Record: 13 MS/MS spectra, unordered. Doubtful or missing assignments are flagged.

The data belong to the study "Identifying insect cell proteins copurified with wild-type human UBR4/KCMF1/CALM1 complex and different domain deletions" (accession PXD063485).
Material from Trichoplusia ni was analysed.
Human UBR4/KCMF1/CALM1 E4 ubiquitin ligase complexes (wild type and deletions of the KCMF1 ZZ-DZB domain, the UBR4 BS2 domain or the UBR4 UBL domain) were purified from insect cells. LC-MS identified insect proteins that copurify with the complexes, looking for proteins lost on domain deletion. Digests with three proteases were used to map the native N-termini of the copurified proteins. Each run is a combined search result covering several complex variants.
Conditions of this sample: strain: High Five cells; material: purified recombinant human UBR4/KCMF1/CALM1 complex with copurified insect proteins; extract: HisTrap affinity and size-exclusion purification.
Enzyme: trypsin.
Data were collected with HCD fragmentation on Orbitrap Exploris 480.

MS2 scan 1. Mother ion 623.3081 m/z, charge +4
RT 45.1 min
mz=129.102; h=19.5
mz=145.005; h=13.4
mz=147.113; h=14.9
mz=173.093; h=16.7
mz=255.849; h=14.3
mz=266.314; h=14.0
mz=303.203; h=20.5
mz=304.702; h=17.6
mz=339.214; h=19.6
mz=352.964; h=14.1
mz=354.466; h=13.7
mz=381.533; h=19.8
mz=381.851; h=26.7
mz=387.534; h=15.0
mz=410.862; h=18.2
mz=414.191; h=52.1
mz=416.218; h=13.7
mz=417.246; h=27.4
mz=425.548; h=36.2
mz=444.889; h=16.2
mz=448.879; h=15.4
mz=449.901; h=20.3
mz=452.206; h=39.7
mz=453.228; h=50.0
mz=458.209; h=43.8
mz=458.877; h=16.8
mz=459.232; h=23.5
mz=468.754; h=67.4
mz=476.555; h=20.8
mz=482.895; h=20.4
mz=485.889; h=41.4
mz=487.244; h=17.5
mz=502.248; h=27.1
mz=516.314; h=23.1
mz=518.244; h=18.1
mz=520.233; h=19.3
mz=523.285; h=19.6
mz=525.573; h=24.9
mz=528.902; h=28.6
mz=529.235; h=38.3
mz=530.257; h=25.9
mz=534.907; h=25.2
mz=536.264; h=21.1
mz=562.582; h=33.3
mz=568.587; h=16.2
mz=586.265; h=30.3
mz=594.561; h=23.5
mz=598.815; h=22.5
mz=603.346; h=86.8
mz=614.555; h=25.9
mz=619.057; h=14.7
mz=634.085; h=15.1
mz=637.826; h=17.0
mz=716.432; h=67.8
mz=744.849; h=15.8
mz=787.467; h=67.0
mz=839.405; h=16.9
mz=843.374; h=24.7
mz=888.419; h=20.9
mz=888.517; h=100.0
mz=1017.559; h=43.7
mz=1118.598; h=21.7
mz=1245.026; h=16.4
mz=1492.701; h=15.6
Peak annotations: y1 +K at 147.113; y3 +GV at 303.203; y4 +N at 417.246; y5 +V at 516.314; y6 +S at 603.346; y7 +L at 716.432; y8 +A at 787.467; y9 +T at 888.517; y10 +E at 1017.559; y11 +T at 1118.598; b5++ at 304.702; b12+++ at 458.209; b14+++ +TE at 534.907; b15+++ +T at 568.587; y1-H2O at 129.102; b6-H3PO4++ at 339.214; b9-H3PO4++ at 468.754; b12-H3PO4++ at 637.826; b15-H2O++ at 843.374; p-H3PO4++++ at 598.815; p-NH3++++ at 619.057; TA internal at 173.093
Likeliest peptide: RPRVVS[Phospho]GSDHSNTETALSVNGVK, 85%; RPRVVSGS[Phospho]DHSNTETALSVNGVK, 10%
The site of the modification is ambiguous.

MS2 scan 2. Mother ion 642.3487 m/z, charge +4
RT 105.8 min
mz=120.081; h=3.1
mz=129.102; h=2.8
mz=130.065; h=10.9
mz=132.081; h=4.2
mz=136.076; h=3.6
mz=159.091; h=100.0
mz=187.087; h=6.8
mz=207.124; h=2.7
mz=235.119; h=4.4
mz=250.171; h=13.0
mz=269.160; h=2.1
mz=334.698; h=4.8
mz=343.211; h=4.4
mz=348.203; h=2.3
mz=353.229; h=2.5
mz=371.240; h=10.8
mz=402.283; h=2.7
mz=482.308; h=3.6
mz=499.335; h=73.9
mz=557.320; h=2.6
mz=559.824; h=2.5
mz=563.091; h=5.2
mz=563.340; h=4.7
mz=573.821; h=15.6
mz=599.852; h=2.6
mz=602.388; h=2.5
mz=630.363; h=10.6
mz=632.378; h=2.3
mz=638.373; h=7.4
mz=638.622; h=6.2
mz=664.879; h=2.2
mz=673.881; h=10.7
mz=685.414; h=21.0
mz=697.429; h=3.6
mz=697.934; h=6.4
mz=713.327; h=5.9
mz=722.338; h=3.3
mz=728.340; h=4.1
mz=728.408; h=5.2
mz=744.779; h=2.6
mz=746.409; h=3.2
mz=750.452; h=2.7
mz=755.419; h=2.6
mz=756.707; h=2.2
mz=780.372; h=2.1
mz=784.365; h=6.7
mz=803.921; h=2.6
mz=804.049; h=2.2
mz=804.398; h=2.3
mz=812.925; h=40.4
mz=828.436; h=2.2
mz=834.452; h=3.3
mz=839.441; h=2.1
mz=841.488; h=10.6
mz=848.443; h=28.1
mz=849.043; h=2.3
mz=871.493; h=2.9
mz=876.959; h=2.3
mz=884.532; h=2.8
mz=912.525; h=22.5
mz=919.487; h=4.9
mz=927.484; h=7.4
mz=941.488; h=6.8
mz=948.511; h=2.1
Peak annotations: y3 +VRK at 402.283; y4 +P at 499.335; y4++ at 250.171; y5 +W at 685.414; y5++ at 343.211; y6 +W at 871.493; b7 at 728.408; b8 +L at 841.488; b9 +A at 912.525; b11++ +PH at 573.821; b12++ +L at 630.363; b13++ +S at 673.881; b14++ +Y at 755.419; b15++ +D at 812.925; b16++ +A at 848.443; b17++ +W at 941.488; y1-H2O at 129.102; y4-NH3 at 482.308; y5-NH3++ at 334.698; b13-H2O++ at 664.879; b14-H2O++ at 746.409; b15-H2O++ at 803.921; b16-H2O++ at 839.441; a9 at 884.532; PH-CO internal at 207.124; PH internal at 235.119; PHL internal at 348.203; PVR internal at 353.229; PHLSYD internal at 713.327; immonium Y at 136.076; immonium W at 159.091
Likeliest peptide: [Carbamyl]-GSLRISALAPHLSYDAWWPVRK, 50%

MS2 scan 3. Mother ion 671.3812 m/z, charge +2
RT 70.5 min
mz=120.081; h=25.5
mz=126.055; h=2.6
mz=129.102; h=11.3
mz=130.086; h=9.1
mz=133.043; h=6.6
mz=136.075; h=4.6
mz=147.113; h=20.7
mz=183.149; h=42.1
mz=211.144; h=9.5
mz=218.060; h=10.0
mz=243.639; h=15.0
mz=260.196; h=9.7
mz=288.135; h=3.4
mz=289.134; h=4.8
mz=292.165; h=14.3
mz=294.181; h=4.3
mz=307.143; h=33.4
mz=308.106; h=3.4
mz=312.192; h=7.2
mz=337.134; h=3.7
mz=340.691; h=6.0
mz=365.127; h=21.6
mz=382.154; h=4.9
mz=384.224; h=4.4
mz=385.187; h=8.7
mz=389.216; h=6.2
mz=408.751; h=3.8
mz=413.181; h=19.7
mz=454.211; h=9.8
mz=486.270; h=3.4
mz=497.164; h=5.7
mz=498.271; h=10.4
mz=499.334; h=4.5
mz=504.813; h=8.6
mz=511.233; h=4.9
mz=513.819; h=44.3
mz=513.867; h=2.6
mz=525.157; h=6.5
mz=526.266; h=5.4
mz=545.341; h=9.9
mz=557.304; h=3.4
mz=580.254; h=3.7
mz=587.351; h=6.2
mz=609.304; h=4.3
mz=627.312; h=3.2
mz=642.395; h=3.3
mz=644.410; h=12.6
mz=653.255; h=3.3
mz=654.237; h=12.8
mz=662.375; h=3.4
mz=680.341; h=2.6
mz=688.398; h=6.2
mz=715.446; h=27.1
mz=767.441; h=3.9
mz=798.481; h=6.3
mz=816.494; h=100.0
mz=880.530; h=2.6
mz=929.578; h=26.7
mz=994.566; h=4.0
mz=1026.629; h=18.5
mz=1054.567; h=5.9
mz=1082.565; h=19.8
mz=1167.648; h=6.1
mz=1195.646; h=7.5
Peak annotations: y1 +K at 147.113; y2 +I at 260.196; y4 +RE at 545.341; y5 +V at 644.410; y6 +A at 715.446; y7 +T at 816.494; y7++ at 408.751; y8 +I at 929.578; y9 +P at 1026.629; y9++ at 513.819; y10++ +F at 587.351; b4 at 413.181; b5 +I at 526.266; b6 +T at 627.312; b10 at 1082.565; b11 +I at 1195.646; y1-H2O at 129.102; y1-NH3 at 130.086; y7-H2O at 798.481; y9-H2O++ at 504.813; b6-H2O at 609.304; b7-H2O at 680.341; a3 at 288.135; a4 at 385.187; a5 at 498.271; a10 at 1054.567; a11 at 1167.648; p-H2O++ at 662.375; PI-CO internal at 183.149; PI internal at 211.144; PIT-H2O internal at 294.181; PIT internal at 312.192; immonium F at 120.081
Likeliest peptide: [Glu->pyro-Glu]-EGFPITAVREIK, 75%

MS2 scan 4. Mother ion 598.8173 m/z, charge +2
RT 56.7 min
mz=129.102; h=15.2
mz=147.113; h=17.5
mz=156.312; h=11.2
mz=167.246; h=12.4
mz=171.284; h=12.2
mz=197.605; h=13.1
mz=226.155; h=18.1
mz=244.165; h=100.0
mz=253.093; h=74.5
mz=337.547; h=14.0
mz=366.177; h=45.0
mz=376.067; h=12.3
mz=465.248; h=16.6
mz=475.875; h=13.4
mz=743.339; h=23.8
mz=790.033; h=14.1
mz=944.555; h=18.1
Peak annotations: y1 +K at 147.113; y2 +P at 244.165; y8 at 944.555; b2 +DH at 253.093; b3 +I at 366.177; b4 +V at 465.248; b6 +YD at 743.339; y1-H2O at 129.102; y2-H2O at 226.155
Likeliest peptide: DHIVYDPIPK, 99%

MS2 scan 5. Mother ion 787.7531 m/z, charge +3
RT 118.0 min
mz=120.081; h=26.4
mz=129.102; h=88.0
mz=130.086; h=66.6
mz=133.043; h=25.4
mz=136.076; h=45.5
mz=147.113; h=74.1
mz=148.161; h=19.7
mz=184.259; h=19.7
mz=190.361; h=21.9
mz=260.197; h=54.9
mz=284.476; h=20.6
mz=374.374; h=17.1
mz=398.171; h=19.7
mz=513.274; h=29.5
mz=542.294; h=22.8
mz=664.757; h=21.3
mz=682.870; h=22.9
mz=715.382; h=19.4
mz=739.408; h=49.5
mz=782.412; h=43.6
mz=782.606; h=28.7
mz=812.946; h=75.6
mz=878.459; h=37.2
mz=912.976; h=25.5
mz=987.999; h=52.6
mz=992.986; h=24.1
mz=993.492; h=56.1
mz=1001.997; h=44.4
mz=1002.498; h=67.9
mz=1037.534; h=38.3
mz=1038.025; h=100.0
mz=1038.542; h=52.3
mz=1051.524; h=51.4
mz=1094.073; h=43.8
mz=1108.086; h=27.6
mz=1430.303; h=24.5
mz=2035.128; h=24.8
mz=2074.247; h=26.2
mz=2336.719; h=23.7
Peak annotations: none made
Likeliest peptide: no peptide assigned

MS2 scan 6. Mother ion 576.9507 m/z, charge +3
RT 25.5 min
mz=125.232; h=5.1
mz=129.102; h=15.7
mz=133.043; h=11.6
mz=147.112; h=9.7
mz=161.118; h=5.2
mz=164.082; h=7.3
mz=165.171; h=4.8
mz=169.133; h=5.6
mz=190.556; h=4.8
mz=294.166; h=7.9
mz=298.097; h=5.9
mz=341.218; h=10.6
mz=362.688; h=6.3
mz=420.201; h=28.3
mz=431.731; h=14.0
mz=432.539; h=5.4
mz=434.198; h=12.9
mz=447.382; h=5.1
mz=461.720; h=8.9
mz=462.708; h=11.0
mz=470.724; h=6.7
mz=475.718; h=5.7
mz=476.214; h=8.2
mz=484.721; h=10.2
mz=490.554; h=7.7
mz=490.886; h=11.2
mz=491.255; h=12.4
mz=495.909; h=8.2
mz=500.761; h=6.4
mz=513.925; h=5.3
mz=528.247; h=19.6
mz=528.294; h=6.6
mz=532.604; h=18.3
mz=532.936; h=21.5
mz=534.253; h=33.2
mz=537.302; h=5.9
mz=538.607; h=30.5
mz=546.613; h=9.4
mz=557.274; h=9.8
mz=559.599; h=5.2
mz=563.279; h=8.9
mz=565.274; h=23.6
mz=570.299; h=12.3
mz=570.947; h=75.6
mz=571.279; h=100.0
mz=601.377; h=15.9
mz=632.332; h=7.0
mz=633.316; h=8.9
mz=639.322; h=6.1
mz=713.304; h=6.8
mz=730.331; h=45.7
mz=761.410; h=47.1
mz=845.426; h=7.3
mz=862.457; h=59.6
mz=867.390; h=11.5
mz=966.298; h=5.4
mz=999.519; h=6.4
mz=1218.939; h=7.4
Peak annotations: y1 +K at 147.112; y5 at 601.377; y6 +C[Carbamidomethyl] at 761.410; y7 +T at 862.457; y7++ at 431.731; y8 +H at 999.519; y14+++ at 538.607; b6 at 570.299; b7 +C[Carbamidomethyl] at 730.331; b8 +H at 867.390; b8++ at 434.198; b9++ +T at 484.721; y1-H2O at 129.102; y7-NH3 at 845.426; y8-H2O++ at 491.255; b7-NH3 at 713.304; b9-H2O++ at 475.718; b9-NH3++ at 476.214; p-H2O+++ at 570.947; p-NH3+++ at 571.279; C[Carbamidomethyl]H internal at 298.097; immonium C(cam) at 133.043
Likeliest peptide: N[Deamidated]GGRALC[Carbamidomethyl]HTC[Carbamidomethyl]NARIK, 85%

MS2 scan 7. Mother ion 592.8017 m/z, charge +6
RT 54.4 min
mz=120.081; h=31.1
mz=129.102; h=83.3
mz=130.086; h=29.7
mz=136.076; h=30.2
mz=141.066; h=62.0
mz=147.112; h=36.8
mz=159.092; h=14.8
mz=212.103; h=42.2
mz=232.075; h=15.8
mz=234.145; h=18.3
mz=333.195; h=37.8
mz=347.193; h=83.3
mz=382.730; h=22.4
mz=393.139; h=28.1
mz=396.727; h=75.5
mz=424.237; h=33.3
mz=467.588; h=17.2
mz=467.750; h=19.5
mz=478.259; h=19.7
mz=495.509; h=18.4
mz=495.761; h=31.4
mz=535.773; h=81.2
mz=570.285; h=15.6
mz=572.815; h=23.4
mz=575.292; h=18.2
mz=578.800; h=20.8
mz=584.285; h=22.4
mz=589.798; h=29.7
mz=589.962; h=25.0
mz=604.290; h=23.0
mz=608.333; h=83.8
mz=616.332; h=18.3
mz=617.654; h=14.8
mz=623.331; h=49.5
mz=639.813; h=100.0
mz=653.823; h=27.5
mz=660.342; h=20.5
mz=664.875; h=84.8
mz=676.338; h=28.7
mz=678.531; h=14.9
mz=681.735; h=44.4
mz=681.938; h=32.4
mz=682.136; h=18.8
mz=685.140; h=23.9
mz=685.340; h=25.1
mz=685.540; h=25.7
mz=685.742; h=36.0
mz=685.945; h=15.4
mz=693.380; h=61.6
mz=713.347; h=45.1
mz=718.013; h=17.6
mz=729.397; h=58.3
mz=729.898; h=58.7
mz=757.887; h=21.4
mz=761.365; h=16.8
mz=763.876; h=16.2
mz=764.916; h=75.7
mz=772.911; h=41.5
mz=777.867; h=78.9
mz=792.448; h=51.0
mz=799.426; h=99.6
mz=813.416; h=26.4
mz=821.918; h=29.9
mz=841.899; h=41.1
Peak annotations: y1 +K at 147.112; y10+++ at 424.237; y12++ +DE at 757.887; y13++ +Q at 821.918; y15+++ +PK at 623.331; b11++ at 639.813; b12++ +F at 713.347; b13++ +E at 777.867; b14++ +Q at 841.899; y1-H2O at 129.102; y1-NH3 at 130.086; immonium F at 120.081; immonium W at 159.092
Likeliest peptide: RPQDNLRPEGDFEQPKQDEWRPAERVTQK via the M+2 peak, 90%

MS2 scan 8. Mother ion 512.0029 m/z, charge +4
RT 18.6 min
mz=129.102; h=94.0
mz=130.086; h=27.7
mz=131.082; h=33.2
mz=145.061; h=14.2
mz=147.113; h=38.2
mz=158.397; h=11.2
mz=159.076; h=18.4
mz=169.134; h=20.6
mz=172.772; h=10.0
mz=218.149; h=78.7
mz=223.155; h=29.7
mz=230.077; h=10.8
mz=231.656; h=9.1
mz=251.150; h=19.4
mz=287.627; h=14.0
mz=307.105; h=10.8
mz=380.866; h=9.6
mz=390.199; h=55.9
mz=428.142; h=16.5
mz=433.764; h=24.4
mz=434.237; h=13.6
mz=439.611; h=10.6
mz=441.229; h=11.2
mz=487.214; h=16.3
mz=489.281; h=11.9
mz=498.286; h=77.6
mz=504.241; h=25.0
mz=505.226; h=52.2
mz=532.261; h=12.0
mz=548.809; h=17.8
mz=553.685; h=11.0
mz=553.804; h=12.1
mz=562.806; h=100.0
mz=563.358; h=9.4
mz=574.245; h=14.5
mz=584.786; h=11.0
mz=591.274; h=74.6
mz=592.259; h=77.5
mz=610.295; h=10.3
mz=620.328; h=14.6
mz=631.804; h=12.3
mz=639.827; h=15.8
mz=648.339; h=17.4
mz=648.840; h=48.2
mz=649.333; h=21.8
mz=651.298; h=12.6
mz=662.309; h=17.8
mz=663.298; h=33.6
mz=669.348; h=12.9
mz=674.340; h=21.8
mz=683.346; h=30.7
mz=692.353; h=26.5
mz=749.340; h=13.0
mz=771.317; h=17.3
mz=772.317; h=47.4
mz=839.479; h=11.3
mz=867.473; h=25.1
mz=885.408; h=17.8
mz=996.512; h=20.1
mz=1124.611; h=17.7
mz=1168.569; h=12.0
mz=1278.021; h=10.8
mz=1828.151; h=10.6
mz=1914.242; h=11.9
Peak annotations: y1 +K at 147.113; y2 +A at 218.149; y4 +GD at 390.199; y5 +N at 504.241; y6 +S at 591.274; y7 +A at 662.309; y8 +S at 749.340; b8++ at 433.764; b9++ +E at 498.286; b10 +E at 1124.611; b10++ at 562.806; b13++ +N[Deamidated]GS at 692.353; y1-H2O at 129.102; y1-NH3 at 130.086; y5-NH3 at 487.214; y6-NH3 at 574.245; y6-NH3++ at 287.627; b9-H2O++ at 489.281; b10-H2O++ at 553.804; b12-H2O++ at 639.827; b13-H2O++ at 683.346; SA-CO internal at 131.082; GS internal at 145.061; SA internal at 159.076
Likeliest peptide: KPVARVTNEEN[Deamidated]GSASNGDAK, 95%

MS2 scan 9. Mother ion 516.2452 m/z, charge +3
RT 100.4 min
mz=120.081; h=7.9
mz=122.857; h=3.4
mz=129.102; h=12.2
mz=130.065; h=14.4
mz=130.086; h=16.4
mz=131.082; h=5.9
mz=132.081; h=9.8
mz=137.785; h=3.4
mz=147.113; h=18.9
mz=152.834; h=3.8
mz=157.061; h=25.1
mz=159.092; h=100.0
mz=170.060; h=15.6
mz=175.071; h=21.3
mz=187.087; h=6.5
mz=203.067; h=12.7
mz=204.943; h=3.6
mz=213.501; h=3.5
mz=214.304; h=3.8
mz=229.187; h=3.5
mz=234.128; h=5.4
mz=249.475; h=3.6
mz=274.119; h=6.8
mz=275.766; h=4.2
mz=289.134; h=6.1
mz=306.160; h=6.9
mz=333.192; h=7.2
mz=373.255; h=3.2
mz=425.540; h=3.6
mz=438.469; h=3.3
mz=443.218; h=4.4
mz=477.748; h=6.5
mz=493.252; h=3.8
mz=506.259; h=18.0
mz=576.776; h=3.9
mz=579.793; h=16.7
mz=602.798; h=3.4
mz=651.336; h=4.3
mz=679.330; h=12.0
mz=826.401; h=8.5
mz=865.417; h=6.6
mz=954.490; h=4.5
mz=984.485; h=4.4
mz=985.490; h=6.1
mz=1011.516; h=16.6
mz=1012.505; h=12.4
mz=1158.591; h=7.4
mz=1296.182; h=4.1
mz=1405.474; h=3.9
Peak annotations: y1 +K at 147.113; y2 +W at 333.192; y7 at 954.490; y7++ at 477.748; y8 +G at 1011.516; y8++ at 506.259; y9 +F at 1158.591; y9++ at 579.793; b2 +SD at 203.067; y1-H2O at 129.102; y1-NH3 at 130.086; a2 at 175.071; immonium F at 120.081; immonium W at 159.092
Likeliest peptide: SDWFGGIH[Carbamidomethyl]AWWK, 70%

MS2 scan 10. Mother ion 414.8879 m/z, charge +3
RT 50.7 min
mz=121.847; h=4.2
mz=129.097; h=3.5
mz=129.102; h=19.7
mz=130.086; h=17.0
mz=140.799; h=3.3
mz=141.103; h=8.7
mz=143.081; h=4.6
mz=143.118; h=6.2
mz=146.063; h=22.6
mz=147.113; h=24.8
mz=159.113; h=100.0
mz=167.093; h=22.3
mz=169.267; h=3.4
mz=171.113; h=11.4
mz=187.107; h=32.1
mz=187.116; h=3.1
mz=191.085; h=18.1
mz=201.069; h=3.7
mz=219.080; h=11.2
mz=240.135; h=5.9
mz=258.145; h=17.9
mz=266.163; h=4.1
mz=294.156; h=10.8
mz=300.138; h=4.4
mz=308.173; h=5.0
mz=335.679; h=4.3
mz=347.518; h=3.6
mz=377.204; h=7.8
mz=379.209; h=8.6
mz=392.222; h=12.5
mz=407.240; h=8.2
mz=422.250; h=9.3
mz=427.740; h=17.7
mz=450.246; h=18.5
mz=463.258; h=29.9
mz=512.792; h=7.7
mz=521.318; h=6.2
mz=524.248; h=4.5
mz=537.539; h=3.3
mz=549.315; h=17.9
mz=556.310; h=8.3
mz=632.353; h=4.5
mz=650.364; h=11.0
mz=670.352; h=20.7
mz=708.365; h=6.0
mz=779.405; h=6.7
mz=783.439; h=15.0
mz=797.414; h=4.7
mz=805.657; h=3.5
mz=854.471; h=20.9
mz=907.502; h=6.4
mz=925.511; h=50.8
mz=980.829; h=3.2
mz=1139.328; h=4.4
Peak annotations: y1 +K at 147.113; y3 +TE at 377.204; y5 +H[Carbamidomethyl]V at 670.352; y5++ at 335.679; y6 +L at 783.439; y6++ at 392.222; y7 +A at 854.471; y7++ at 427.740; y8 +A at 925.511; y8++ at 463.258; y9++ +V at 512.792; y10++ +S at 556.310; b2 +MS at 219.080; y1-H2O at 129.102; y1-NH3 at 130.086; y2-H2O at 258.145; y8-H2O at 907.502; b2-H2O at 201.069; b3-H2O at 300.138; a2 at 191.085; AA internal at 143.081; VA-CO internal at 143.118; SV-CO internal at 159.113; VA internal at 171.113; SV internal at 187.107; H[Carbamidomethyl]V-CO internal at 266.163; H[Carbamidomethyl]V internal at 294.156; LH[Carbamidomethyl] internal at 308.173; ALH[Carbamidomethyl] internal at 379.209; LH[Carbamidomethyl]V internal at 407.240; AALH[Carbamidomethyl] internal at 450.246; H[Carbamidomethyl]VTE internal at 524.248
Likeliest peptide: MSVAALH[Carbamidomethyl]VTEK, 75%

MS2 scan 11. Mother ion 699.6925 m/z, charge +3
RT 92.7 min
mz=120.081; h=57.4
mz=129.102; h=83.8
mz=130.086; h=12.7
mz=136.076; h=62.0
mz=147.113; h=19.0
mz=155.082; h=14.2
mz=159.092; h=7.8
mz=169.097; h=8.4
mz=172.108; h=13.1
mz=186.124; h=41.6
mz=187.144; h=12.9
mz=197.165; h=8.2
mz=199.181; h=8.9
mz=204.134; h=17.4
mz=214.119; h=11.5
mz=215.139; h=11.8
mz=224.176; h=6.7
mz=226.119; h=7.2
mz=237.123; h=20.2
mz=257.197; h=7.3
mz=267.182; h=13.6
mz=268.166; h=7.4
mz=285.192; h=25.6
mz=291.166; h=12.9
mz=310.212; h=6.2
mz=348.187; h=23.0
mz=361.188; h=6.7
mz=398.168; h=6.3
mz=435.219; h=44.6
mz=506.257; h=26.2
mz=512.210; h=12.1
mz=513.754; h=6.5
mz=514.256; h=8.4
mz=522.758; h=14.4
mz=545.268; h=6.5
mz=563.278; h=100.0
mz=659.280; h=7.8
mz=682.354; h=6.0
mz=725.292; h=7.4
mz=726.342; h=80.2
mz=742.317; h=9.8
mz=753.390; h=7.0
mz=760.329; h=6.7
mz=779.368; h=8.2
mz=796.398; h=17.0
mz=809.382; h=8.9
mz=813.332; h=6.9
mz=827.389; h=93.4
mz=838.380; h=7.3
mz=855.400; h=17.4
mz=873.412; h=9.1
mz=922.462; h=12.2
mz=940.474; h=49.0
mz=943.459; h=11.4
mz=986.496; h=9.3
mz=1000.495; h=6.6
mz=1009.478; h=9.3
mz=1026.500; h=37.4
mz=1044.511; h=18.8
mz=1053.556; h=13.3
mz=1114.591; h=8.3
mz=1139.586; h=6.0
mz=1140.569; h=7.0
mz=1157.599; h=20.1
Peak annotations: y1 +K at 147.113; y2 +G at 204.134; y3 +S at 291.166; y4 +G at 348.187; y5 +S at 435.219; y6 +A at 506.257; y7 +G at 563.278; y8 +Y at 726.342; y9 +T at 827.389; y10 +L at 940.474; y11 +L at 1053.556; b1 +[Carbamyl]-K at 172.108; b2 +L at 285.192; b6 at 682.354; b7 +N at 796.398; b8 +F at 943.459; b9 +T at 1044.511; b9++ at 522.758; b10 +L at 1157.599; y1-H2O at 129.102; y1-NH3 at 130.086; y2-H2O at 186.124; y7-H2O at 545.268; y9-H2O at 809.382; y10-H2O at 922.462; b2-H2O at 267.182; b2-NH3 at 268.166; b7-NH3 at 779.368; b9-H2O at 1026.500; b9-H2O++ at 513.754; b10-H2O at 1139.586; b10-NH3 at 1140.569; a2 at 257.197; TL-CO internal at 187.144; TL internal at 215.139; PDGQ internal at 398.168; PDGQN internal at 512.210; PDGQNF internal at 659.280; immonium F at 120.081; immonium Y at 136.076; b9-H2O++ isotope at 514.256
Likeliest peptide: [Carbamyl]-KLPDGQNFTLLTYGASGSGK, 90%

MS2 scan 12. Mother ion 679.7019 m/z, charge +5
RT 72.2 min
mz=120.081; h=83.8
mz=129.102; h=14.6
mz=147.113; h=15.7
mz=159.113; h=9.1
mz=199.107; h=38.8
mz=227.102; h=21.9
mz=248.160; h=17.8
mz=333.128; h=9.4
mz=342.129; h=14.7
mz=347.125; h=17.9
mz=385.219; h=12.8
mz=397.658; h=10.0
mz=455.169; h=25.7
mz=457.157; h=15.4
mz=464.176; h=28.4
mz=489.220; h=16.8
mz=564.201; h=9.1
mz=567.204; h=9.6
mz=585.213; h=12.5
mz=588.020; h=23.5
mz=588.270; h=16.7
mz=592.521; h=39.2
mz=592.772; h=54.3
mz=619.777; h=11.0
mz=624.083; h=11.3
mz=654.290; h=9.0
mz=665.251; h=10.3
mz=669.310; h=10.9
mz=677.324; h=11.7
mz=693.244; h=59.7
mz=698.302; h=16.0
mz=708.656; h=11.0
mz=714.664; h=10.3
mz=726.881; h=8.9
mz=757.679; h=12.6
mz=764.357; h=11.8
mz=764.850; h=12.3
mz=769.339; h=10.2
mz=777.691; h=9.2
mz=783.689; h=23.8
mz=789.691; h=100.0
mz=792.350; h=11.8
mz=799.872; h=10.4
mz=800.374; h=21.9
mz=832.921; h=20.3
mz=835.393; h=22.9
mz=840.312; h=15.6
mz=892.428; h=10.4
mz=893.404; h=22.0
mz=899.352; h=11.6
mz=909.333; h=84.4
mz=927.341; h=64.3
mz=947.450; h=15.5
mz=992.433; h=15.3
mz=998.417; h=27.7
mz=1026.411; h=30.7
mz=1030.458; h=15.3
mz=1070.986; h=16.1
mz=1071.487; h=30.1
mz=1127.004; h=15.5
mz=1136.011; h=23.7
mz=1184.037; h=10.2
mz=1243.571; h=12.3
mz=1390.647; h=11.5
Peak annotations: y1 +K at 147.113; y2 +T at 248.160; y3 +H at 385.219; y5 +EY at 677.324; y6 +D at 792.350; y7 +T at 893.404; y8 +H at 1030.458; y10 +NV at 1243.571; y11 +F at 1390.647; y12++ +H at 764.357; y13++ +A at 799.872; y14++ +A at 835.393; y18++ at 1070.986; y20++ +PE at 1184.037; y20+++ at 789.691; b4 at 564.201; b5 +E at 693.244; b5++ at 347.125; b6 +F at 840.312; b7 +S at 927.341; b7++ at 464.176; b8 +V at 1026.411; y1-H2O at 129.102; y16-NH3++ at 947.450; y19-NH3++ at 1127.004; b7-H2O at 909.333; b7-H2O++ at 455.169; a5 at 665.251; a7 at 899.352; a8 at 998.417; PE-CO internal at 199.107; PE internal at 227.102; PED internal at 342.129; PEDD internal at 457.157; PEDDQ internal at 585.213; PEDDQL internal at 698.302; immonium F at 120.081; y13++ isotope at 800.374; y18++ isotope at 1071.487
Likeliest peptide: C[Carbamidomethyl]RSC[Carbamidomethyl]EFSVPEDDQLAAHFNVHTDEYHTK via the M+2 peak, 99%

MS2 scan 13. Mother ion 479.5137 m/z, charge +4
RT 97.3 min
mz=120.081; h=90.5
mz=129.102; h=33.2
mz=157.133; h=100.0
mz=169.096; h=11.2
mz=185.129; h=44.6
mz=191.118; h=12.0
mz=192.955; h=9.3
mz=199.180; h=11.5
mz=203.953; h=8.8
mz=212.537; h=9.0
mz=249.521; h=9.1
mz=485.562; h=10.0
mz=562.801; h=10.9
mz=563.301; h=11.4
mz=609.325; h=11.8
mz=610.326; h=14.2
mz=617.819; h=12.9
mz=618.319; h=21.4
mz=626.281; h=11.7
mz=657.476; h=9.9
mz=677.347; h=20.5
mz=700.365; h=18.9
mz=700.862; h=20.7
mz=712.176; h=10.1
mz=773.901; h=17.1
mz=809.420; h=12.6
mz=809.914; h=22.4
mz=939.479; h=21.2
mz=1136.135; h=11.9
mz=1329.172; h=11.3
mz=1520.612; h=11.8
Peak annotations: y6 at 677.347; y8 +YV at 939.479; y9++ +K[Carbamidomethyl] at 562.801; y11++ +FQ at 700.365; y12++ +F at 773.901; y13++ +A at 809.420; b2 +AL at 185.129; y1-H2O at 129.102; y10-H2O++ at 617.819; y10-NH3++ at 618.319; a2 at 157.133; immonium F at 120.081; y9++ isotope at 563.301; y11++ isotope at 700.862; y13++ isotope at 809.914
Likeliest peptide: ALIAFFQK[Carbamidomethyl]YVDEASKK, 40%